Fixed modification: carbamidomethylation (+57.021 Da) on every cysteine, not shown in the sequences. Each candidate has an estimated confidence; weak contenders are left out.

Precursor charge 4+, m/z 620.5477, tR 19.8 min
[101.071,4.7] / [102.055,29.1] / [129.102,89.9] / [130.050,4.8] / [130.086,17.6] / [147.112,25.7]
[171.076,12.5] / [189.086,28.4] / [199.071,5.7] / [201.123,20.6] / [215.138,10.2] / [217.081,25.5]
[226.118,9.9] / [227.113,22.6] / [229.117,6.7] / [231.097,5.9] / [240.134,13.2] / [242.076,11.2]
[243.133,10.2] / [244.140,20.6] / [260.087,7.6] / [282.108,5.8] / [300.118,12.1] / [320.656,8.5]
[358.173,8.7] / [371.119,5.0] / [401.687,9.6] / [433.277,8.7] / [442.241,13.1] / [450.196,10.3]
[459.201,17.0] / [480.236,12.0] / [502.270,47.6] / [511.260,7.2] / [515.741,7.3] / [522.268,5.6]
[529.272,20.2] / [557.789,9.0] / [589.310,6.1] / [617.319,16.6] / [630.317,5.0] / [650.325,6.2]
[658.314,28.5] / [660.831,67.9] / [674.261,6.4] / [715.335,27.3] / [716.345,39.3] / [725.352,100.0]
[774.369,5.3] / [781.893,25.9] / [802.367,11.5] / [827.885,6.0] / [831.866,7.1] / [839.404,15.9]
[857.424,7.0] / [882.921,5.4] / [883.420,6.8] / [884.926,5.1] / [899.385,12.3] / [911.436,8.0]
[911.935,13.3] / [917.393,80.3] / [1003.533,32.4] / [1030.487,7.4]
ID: SRPTSEGSDIESTEPQKQCSKK (very high)
Modified residues: only the fixed ones | Formula: C99H167N31O41S | Precursor error: -1.6 ppm | Share of listed intensity explained: 91% | Protein: La-related protein 7 (LARP7, Q4G0J3) | Organism: Homo sapiens
Marked peaks:
101.07	Imm-Q
102.06	Imm-E
129.10	y1-H2O
130.09	y1-NH3
147.11	y1
171.08	int. TS-H2O
189.09	int. TS
199.07	int. SE-H2O
201.12	int. DI-CO
215.14	int. IE-CO
217.08	int. SE
226.12	int. PQ
227.11	b2-NH3
229.12	int. DI
231.10	int. TE
242.08	int. GSD-H2O
243.13	int. IE
244.14	b2
260.09	int. GSD
320.66	b6-H2O++
358.17	b7++
401.69	b8++
442.24	b4
450.20	b9-H2O++
459.20	b9++
502.27	y8++
511.26	b5-H2O
515.74	b10++
522.27	y4
529.27	b5
557.79	y9-H2O++
617.32	y10++
630.32	a6
650.33	y5
658.31	b6
660.83	y11++
715.34	b7
716.35	y12-H2O++
725.35	y12++
774.37	a8
781.89	y13++
802.37	b8
839.40	y14++
882.92	y15++
883.42	y15++ 13C
899.39	b9-H2O
911.44	y16++
911.94	y16++ 13C
917.39	b9
1003.53	y8
1030.49	b10

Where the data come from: Origin (species): Homo sapiens. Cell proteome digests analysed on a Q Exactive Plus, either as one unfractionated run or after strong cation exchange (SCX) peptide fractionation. Experimental condition: method: strong cation exchange fractionation; extract: strong cation exchange peptide fraction; fraction: SCX fraction 5. Digestion protease: trypsin. Ion dissociation was performed by HCD.